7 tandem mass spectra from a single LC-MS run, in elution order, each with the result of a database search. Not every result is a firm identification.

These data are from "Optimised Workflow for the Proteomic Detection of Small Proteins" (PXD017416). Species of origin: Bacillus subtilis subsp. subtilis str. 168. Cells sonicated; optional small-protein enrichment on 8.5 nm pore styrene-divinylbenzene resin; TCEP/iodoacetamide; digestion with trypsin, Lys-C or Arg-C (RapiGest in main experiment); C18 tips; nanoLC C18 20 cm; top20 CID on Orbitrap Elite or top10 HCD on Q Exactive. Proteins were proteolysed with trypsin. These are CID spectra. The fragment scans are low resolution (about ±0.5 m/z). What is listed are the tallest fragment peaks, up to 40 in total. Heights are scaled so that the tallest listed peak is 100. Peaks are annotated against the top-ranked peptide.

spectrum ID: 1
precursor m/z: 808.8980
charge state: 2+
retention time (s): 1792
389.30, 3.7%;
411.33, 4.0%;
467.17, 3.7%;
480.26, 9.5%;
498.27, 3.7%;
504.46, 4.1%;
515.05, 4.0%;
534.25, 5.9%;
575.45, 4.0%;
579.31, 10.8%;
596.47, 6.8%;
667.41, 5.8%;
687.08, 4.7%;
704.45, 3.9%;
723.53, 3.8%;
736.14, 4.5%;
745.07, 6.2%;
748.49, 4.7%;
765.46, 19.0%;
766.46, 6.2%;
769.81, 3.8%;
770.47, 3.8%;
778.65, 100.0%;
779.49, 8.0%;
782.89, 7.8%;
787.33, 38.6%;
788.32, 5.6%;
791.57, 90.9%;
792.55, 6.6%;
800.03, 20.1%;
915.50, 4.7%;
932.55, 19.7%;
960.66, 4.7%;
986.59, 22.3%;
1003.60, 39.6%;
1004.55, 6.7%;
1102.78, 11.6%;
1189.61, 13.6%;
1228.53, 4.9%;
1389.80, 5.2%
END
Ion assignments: 389.30: y3, 411.33: b4-NH3, 498.27: b5-NH3, 504.46: y4, 575.45: y5, 596.47: b6-H2O, 667.41: b7-H2O, 704.45: y6, 745.07: y14++, 800.03: parent-H2O++, 915.50: y8-NH3, 932.55: y8, 986.59: y9-NH3, 1003.60: y9, 1004.55: y9 M+1, 1102.78: y10, 1189.61: y11, 1228.53: b12, 1389.80: y13
Candidate peptides:
1. QVEASVANNEADK(carb)AK, good
Elemental formula: C65H109N21O27; Matched intensity: 35%; From protein: Small ribosomal subunit protein bS20 (rpsT, P21477)

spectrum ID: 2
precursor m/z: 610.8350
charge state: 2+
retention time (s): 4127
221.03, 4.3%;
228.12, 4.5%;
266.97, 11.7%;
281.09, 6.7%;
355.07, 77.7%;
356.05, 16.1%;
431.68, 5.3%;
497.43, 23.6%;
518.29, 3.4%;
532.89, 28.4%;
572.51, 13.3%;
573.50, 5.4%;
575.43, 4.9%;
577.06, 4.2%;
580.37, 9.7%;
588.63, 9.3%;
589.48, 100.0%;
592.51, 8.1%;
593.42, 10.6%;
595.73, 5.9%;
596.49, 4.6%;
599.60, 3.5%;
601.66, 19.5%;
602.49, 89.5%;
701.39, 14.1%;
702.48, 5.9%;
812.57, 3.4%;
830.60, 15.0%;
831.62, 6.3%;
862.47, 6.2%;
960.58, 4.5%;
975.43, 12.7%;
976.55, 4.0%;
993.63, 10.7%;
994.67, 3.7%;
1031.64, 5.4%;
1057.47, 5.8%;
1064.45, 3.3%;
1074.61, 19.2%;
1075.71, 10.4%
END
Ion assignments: 228.12: b2, 497.43: y4-H2O or y8++, 532.89: y9++, 572.51: y5, 573.50: y5 M+1, 601.66: parent-H2O++, 701.39: y6, 702.48: y6 M+1, 812.57: y7-H2O, 830.60: y7, 831.62: y7 M+1, 862.47: b7, 975.43: b8, 993.63: y8, 994.67: y8 M+1, 1057.47: b9-NH3, 1064.45: y9, 1074.61: b9, 1075.71: b9 M+1
Candidate peptides:
1. (carb)-LAYEEGRLVK, good
Elemental formula: C54H89N15O17; Matched intensity: 35%; From protein: Dihydroorotase (pyrC, P25995)

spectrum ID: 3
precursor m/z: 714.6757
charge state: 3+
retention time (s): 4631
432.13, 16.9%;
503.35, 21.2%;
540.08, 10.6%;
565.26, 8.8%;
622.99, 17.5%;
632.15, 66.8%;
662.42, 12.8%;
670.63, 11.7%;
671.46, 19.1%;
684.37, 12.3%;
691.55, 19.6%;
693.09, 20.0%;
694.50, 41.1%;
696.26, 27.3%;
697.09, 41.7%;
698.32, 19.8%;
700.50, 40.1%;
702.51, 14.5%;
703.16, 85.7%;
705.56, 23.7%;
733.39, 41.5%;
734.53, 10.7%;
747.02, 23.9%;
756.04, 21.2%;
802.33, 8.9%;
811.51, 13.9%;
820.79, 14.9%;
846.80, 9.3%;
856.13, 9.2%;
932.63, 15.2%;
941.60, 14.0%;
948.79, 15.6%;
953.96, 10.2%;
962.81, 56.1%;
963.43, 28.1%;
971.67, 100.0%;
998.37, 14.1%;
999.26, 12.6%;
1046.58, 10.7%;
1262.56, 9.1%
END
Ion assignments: 432.13: y3, 503.35: y4, 565.26: b10-H2O++, 632.15: y5, 670.63: y11++, 696.26: b12-H2O++, 705.56: b12++, 733.39: y6, 734.53: y6 M+1, 747.02: b13-H2O++, 756.04: b13++, 802.33: b7, 811.51: b14-H2O++, 820.79: b14++, 846.80: b15-H2O++, 856.13: b15++, 932.63: b16-H2O++, 941.60: b16++, 971.67: y16++, 998.37: b17++, 1046.58: b9, 1262.56: b11
Candidate peptides:
1. TVTYAHEPFTDFTEAK(carb)NK, good
Elemental formula: C96H140N24O32; Matched intensity: 51%; From protein: 1-pyrroline-5-carboxylate dehydrogenase (rocA, P39634)

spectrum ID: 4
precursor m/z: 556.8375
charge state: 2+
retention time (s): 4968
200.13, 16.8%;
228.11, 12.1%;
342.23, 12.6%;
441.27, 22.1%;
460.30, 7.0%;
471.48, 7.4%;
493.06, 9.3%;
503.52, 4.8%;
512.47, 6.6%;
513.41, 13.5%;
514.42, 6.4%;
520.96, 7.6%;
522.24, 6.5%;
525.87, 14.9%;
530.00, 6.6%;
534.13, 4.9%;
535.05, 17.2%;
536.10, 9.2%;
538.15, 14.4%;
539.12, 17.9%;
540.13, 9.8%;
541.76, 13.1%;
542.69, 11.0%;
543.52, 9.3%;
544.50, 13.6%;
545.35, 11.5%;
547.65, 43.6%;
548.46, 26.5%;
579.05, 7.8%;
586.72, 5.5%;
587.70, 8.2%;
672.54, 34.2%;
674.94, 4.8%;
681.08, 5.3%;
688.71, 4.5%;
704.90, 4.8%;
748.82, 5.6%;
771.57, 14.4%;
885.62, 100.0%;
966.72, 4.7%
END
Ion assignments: 200.13: a2 or y2-H2O, 228.11: b2, 342.23: b3, 441.27: b4, 460.30: y4, 493.06: y9++, 547.65: parent-H2O++, 672.54: y6, 771.57: y7, 885.62: y8
Candidate peptides:
1. (cam)-AVNVIVEIAK, fair

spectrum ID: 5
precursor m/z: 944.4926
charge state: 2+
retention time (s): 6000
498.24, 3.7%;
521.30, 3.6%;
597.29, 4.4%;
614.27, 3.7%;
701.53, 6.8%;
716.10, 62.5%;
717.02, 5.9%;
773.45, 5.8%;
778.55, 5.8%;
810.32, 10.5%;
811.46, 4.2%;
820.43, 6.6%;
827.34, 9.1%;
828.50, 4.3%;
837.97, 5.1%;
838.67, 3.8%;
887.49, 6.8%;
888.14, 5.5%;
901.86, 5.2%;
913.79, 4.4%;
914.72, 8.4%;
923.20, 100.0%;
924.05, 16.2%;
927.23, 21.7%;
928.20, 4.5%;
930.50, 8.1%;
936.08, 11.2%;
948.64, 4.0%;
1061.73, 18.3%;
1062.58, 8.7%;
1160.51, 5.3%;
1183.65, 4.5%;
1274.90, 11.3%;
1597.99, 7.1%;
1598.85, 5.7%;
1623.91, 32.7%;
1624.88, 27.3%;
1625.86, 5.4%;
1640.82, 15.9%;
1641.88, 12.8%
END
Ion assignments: 521.30: y5, 614.27: b6, 716.10: y14++, 773.45: y15++, 778.55: y7, 810.32: b8-NH3, 811.46: b8-NH3 M+1, 827.34: b8, 828.50: b8 M+1, 837.97: y16++, 887.49: y17++, 930.50: y9-H2O, 948.64: y9, 1061.73: y10, 1062.58: y10 M+1, 1183.65: a12, 1274.90: y12, 1623.91: b16-NH3, 1624.88: b16-NH3 M+1, 1640.82: b16, 1641.88: b16 M+1
Candidate peptides:
1. (carb)-AVEDGVNVIGLTRGTDTK, good
Elemental formula: C78H134N24O30; Matched intensity: 53%; From protein: Transcription attenuation protein MtrB (mtrB, P19466)

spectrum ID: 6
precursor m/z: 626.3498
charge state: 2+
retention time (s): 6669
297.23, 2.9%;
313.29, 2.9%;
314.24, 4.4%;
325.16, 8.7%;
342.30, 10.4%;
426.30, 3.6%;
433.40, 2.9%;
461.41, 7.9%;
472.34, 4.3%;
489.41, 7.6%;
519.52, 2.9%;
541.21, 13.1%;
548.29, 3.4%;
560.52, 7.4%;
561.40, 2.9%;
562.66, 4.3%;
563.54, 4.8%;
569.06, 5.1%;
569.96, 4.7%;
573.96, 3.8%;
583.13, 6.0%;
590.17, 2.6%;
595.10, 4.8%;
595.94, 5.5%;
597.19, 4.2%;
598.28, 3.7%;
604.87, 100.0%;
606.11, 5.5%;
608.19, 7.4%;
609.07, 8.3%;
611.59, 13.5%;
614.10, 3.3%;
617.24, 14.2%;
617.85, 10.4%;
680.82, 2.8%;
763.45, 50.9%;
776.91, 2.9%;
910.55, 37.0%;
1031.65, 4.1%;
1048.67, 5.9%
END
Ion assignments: 314.24: a3, 325.16: b3-NH3, 342.30: b3, 461.41: a4, 472.34: b4-NH3, 489.41: b4, 541.21: y9++, 617.24: parent-H2O++, 763.45: y7, 910.55: y8, 1031.65: b9-NH3, 1048.67: b9
Candidate peptides:
1. IGK(carb)FPFMAIGK, fair
2. (carb)-IGKFPFMAIGK, speculative
Too few site-determining ions to place the modification firmly.
From protein: Dihydrolipoyl dehydrogenase (bfmBC, P54533)

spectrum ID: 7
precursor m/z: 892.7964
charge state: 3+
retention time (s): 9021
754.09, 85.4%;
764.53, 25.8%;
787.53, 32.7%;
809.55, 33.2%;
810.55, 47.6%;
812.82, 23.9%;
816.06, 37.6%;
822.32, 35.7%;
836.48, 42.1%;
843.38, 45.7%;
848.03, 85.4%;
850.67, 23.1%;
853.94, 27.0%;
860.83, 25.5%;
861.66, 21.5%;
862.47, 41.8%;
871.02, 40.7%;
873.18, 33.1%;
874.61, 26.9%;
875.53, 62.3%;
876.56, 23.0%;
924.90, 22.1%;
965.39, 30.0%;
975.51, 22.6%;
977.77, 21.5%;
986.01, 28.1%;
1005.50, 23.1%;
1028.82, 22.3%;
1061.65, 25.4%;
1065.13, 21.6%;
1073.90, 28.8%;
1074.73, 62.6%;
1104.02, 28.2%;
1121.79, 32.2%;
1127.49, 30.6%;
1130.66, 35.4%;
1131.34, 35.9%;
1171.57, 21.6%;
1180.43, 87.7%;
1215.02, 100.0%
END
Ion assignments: none made
Candidate peptides: none found